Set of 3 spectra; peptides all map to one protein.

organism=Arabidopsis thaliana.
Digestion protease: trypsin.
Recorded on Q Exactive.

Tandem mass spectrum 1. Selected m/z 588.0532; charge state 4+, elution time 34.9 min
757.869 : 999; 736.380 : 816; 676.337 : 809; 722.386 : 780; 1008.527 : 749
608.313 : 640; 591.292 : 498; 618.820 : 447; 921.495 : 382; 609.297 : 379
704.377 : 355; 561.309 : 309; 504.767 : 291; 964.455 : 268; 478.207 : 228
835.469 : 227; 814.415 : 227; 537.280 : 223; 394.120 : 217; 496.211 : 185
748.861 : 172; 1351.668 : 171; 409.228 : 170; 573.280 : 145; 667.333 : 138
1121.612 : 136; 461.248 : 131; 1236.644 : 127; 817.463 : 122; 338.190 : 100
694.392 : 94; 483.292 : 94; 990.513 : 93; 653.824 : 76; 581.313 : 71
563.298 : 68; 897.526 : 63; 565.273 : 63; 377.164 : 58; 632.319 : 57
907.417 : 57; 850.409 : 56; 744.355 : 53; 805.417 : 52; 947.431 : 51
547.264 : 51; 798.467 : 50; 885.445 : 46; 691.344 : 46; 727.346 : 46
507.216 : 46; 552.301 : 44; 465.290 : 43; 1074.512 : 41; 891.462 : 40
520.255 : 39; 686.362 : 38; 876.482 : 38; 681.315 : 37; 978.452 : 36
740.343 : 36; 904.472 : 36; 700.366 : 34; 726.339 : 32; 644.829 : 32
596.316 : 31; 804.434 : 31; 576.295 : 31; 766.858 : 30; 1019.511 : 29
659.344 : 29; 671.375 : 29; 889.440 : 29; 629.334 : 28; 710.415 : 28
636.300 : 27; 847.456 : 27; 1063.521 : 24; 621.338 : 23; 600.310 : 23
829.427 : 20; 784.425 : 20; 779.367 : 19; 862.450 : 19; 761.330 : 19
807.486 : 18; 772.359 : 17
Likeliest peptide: EQHTLIIYDDLSK(+57.02)QAQAYR
Match probability: 90%
Fragment annotation: y12²⁺ (757.869) | y6 (736.380) | y11²⁺ (676.337) | b6 (722.386) | y8 (1008.527) | y5 (608.313) | b5-H2O (591.292) | y10²⁺ (618.820) | y7 (921.495) | b5 (609.297) | b6-H2O (704.377) | y9²⁺ (561.309) | y8²⁺ (504.767) | b4-H2O (478.207) | b7 (835.469) | y13²⁺ (814.415) | y4 (537.280) | y12-H2O²⁺ (748.861) | y11 (1351.668) | y11-H2O²⁺ (667.333) | y9 (1121.612) | y7²⁺ (461.248) | y10 (1236.644) | b7-H2O (817.463) | a6 (694.392) | y8-H2O (990.513) | y9-H2O²⁺ (552.301) | y4-NH3 (520.255) | y7-NH3 (904.472)

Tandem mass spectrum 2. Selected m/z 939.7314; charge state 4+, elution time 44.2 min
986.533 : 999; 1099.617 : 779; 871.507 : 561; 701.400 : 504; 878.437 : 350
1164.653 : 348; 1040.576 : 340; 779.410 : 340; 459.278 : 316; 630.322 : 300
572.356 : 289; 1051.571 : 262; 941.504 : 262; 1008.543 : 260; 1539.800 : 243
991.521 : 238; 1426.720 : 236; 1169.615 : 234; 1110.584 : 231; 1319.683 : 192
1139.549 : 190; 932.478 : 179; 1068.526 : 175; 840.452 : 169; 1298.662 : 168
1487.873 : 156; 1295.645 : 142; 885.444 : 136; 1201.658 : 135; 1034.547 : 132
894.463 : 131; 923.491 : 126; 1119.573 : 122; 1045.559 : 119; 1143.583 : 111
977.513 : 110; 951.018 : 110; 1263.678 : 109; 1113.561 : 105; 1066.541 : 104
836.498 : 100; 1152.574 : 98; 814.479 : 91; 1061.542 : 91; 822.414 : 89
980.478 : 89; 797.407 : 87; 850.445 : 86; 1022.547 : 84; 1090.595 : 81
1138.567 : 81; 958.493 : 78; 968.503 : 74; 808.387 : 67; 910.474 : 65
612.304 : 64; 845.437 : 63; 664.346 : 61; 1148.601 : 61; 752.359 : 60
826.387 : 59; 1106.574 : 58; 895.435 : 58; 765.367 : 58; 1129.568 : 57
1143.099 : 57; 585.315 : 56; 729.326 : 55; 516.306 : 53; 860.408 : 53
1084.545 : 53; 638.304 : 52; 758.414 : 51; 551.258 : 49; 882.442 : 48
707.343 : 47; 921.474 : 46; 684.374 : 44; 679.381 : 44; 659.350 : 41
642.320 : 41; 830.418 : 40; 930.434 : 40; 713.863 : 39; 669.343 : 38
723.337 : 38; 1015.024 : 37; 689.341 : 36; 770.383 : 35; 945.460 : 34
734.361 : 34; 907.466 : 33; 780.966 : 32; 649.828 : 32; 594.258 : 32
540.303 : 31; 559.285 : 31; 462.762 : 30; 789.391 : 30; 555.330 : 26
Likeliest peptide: KQSQSAPLTVEEQIM(+15.99)TIYTGTNGYLDGLEIGQVR
Match probability: 99%
Fragment annotation: y9 (986.533) | y10 (1099.617) | y8 (871.507) | y6 (701.400) | b10 (1040.576) | b6 (630.322) | y5 (572.356) | b9 (941.504) | b14 (1539.800) | b13 (1426.720) | b11 (1169.615) | y12 (1319.683) | b8 (840.452) | b12 (1298.662) | b16-H2O²⁺ (885.444) | b16²⁺ (894.463) | b9-H2O (923.491) | b11-NH3 (1152.574) | y7 (814.479) | b10-H2O (1022.547) | y9-H2O (968.503) | b6-H2O (612.304) | b11²⁺ (585.315) | y6-NH3 (684.374) | b13²⁺ (713.863) | internal PLTVEE (669.343) | b12²⁺ (649.828) | internal PLTVE (540.303) | b5 (559.285) | y5-NH3 (555.330)

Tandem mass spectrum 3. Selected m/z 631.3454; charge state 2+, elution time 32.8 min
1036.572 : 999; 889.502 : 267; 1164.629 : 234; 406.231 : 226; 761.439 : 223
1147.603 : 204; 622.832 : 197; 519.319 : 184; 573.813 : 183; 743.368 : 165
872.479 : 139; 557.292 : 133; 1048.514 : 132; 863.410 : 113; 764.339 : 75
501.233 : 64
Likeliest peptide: PQFQEIIASTK
Match probability: 99%
Fragment annotation: y9 (1036.572) | y8 (889.502) | y10 (1164.629) | y4 (406.231) | y7 (761.439) | y10-NH3 (1147.603) | precursor-NH3²⁺ (622.832) | y5 (519.319) | y10-H2O²⁺ (573.813) | b6 (743.368) | y8-NH3 (872.479)

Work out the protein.
ATP synthase subunit alpha, chloroplastic (atpA, P56757).

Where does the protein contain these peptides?
EQHTLIIYDDLSKQAQAYR (254-272), KQSQSAPLTVEEQIMTIYTGTNGYLDGLEIGQVR (422-455), PQFQEIIASTK (470-480).

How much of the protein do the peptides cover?
Sequence coverage is 13% (64 of 507 residues).